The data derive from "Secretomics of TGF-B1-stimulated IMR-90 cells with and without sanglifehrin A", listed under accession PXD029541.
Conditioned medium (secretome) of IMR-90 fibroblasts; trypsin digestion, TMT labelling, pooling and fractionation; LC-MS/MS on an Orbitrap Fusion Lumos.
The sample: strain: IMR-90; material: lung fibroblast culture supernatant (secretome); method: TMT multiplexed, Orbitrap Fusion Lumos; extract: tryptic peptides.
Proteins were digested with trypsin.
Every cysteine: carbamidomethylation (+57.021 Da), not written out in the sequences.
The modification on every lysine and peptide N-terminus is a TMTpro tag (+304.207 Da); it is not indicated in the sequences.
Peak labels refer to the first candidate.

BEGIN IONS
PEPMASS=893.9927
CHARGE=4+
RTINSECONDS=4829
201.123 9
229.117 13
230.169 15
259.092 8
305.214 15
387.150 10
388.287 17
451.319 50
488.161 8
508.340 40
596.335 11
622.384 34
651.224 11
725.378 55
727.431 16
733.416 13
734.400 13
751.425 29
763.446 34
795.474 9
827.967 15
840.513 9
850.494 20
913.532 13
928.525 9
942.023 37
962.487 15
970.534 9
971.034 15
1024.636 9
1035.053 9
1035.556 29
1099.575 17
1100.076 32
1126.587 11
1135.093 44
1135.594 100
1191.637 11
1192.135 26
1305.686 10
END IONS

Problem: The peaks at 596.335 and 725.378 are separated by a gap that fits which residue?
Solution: The gap equals 129.043 and corresponds to glutamate (E), which has a residue mass of 129.043.

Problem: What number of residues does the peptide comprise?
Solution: Peptide length = 25 residues.

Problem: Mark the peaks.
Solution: y1 +K at 451.32, y2 +G at 508.34, y3 +N at 622.38, y4 +E at 751.43, y5 +V at 850.49, b3 +SGF at 596.34, b4 +E at 725.38, b9^2 at 763.45, b10^2 +E at 827.97, b12^2 +EV at 942.02, b13^2 +G at 970.53, b14^2 +E at 1035.05, b15^2 +E at 1099.58, b16^2 +A at 1135.09, b17^2 +I at 1191.64, b19^2 +VE at 1305.69, y4-18 at 733.42, y4-17 at 734.40, b7-18 at 962.49, b16-17^2 at 1126.59, internal SL at 201.12, internal EV at 229.12, internal EE at 259.09, internal GEEA at 387.15, tag ion at 305.21, b13^2 13C at 971.03, b15^2 13C at 1100.08, b16^2 13C at 1135.59, b17^2 13C at 1192.14

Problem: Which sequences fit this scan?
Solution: {"SGFEPASLKEEVGEEAIVELVENGK": "very strong, 99%"}

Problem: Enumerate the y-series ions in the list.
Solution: y1, y2, y3, y4 and y5.

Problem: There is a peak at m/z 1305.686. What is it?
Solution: You are looking at b19^2 at m/z 1305.686, which corresponds to the first 19 residues (SGFEPASLKEEVGEEAIVE), charge 2+.

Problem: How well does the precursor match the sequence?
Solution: The calculated m/z equals 893.9934; accordingly, the error equals -0.7 ppm.